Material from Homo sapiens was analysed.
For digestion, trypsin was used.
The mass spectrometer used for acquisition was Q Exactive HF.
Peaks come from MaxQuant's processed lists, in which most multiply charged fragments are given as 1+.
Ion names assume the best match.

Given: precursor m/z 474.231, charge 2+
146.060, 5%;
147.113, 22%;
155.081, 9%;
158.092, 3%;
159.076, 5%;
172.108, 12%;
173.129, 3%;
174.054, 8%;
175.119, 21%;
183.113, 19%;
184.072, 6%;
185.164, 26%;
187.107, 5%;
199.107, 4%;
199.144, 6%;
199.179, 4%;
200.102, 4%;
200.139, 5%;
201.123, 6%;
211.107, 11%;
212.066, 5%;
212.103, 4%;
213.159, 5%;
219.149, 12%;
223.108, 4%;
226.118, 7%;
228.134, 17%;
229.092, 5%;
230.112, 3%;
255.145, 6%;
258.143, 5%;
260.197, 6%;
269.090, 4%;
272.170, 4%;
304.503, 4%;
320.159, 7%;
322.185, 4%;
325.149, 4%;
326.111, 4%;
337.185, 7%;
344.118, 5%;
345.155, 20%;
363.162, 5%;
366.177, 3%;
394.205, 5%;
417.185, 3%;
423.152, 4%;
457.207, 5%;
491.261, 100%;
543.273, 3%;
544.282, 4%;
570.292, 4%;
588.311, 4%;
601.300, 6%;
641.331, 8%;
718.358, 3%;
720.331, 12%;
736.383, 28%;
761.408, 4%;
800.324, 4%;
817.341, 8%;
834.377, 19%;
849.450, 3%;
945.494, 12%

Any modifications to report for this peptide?
Yes, this peptide carries oxidation to kynurenine on W7.

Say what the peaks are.
y1	147.11
a2	200.14
b2-NH3	211.11
b2	228.13
y2-NH3	320.16
b3-NH3	325.15
y2	337.19
int NND	344.12
int PGW(kyn)	345.16
y3	394.21
b4	457.21
y4	491.26
y6	720.33
y7-NH3	817.34
y7	834.38

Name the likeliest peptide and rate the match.
1. LNNDPGW(kyn)K, probable, 90%

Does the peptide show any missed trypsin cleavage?
There are none.

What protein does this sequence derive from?
5'-3' exoribonuclease 2 (XRN2, Q9H0D6), residues 182 to 189.